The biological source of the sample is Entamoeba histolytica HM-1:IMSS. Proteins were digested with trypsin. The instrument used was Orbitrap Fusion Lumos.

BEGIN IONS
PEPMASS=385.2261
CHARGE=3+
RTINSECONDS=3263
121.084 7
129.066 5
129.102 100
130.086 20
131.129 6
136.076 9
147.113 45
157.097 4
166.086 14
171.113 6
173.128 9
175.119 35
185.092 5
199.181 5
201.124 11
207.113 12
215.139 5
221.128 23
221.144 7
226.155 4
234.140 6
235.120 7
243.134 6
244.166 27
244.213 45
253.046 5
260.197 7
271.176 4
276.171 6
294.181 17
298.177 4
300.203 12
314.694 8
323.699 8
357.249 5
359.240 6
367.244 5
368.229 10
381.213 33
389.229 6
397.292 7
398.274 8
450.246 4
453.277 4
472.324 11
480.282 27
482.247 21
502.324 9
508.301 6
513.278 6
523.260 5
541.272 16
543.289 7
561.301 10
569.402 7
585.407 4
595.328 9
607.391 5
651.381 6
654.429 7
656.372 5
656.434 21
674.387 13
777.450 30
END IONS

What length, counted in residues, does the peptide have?
10 residues.

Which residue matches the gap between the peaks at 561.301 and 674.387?
That is a gap of 113.086, so it matches leucine or isoleucine (L/I) (residue mass 113.084).

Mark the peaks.
147.113 [y(1)], 294.181 [y(2)], 381.213 [y(3)], 480.282 [y(4)], 777.450 [y(7)], 389.229 [y(7)++], 453.277 [y(8)++], 561.301 [b(5)], 674.387 [b(6)], 129.102 [y(1)-H2O], 130.086 [y(1)-NH3], 276.171 [y(2)-H2O], 543.289 [b(5)-H2O], 656.372 [b(6)-H2O], 221.128 [a(2)], 298.177 [int(PSI)]

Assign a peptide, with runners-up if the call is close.
TFKPSIVSFK
Confidence in the match: 99%